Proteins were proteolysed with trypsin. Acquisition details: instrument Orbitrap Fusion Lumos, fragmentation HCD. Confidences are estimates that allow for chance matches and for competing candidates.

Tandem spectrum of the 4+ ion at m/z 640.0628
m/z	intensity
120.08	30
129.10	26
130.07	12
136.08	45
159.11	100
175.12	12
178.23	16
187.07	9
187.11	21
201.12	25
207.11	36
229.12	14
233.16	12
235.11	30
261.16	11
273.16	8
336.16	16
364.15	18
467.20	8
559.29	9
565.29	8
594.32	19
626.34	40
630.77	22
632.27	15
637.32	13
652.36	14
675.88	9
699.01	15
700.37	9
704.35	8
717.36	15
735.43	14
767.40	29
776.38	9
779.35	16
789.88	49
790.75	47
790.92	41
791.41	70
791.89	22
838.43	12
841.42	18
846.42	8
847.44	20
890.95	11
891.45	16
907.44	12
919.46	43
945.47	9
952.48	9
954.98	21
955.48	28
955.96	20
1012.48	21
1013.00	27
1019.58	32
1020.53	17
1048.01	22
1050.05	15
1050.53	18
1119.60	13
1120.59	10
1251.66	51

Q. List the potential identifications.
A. YAEVADAGSIFMDHFTDRDKLR
Assignment confidence: 99%
Runners-up: none

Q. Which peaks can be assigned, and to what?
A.
120.08 Imm-F
136.08 Imm-Y
175.12 y1
207.11 a2
235.11 b2
336.16 a3
364.15 b3
565.29 y13(3+)
594.32 y9(2+)
699.01 y18(3+)
717.36 y11(2+)
838.43 y13-H2O(2+)
890.95 y14(2+)
891.45 y14(2+) isotope
919.46 y15(2+)
954.98 y16(2+)
955.48 y16(2+) isotope
1012.48 y17(2+)
1048.01 y18(2+)

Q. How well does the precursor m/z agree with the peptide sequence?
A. Since the calculated m/z is 640.0590, the error works out to +6.0 ppm.

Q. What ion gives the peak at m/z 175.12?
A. m/z 175.12 = y1; the last residue (R), charge 1+.

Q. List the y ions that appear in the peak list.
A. y1, y9, y11, y13, y14, y15, y16, y17 and y18.

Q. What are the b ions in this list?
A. b2 and b3.